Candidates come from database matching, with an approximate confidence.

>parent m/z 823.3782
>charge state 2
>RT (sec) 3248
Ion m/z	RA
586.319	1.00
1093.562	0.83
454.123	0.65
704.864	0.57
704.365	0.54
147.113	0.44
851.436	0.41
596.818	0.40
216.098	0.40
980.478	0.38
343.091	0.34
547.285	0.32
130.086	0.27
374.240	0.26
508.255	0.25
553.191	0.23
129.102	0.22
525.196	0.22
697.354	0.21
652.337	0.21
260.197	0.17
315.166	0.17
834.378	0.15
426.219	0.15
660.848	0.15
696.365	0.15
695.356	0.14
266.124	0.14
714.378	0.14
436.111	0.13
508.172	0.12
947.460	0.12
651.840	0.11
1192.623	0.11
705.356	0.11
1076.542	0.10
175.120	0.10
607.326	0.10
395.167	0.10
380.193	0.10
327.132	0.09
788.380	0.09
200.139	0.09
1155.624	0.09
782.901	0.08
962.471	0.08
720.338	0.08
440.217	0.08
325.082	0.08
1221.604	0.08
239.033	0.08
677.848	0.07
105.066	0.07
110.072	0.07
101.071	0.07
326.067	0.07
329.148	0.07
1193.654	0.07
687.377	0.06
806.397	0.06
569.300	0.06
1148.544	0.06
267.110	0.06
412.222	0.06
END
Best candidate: SC(+47.98)SQVLEHQPDNIK - good
Mods: trioxidation on C2
Monoisotopic mass: 1644.7413 Da
Precursor mass error: +0.3 ppm
Explained intensity: 80%
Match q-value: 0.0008
Protein's organism: Mus musculus
Observed mass: 1644.742 Da
Order not fixed by the main ion series: S1-C2, P10-D11
What each peak is: 101.071 Q immonium | 110.072 H immonium | 129.102 y1-H2O | 130.086 y1-NH3 | 147.113 y1 | 216.098 internal-SQ | 239.033 b2 | 260.197 y2 | 266.124 internal-HQ | 267.110 internal-EH | 315.166 internal-SQV | 326.067 b3 | 327.132 internal-PDN | 374.240 y3 | 380.193 internal-LEH | 395.167 internal-EHQ | 426.219 y7(2+) | 436.111 b4-H2O | 440.217 internal-PDNI | 454.123 b4 | 525.196 a5 | 547.285 y9(2+) | 553.191 b5 | 586.319 y5 | 596.818 y10(2+) | 651.840 y11-H2O(2+) | 652.337 y11-NH3(2+) | 660.848 y11(2+) | 695.356 y12-H2O(2+) | 696.365 y6-H2O | 697.354 y6-NH3 | 704.365 y12(2+) | 704.864 y12(2+) iso1 | 714.378 y6 | 851.436 y7 | 962.471 y8-H2O | 980.478 y8 | 1076.542 y9-NH3 | 1093.562 y9 | 1192.623 y10

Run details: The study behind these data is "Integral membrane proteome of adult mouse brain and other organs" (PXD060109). The origin of the sample is Mus musculus. Sample conditions: genotype: wild type; material: forebrain; extract: integral membrane fraction (carbonate-extracted); time: adult. Proteolysis was carried out with trypsin.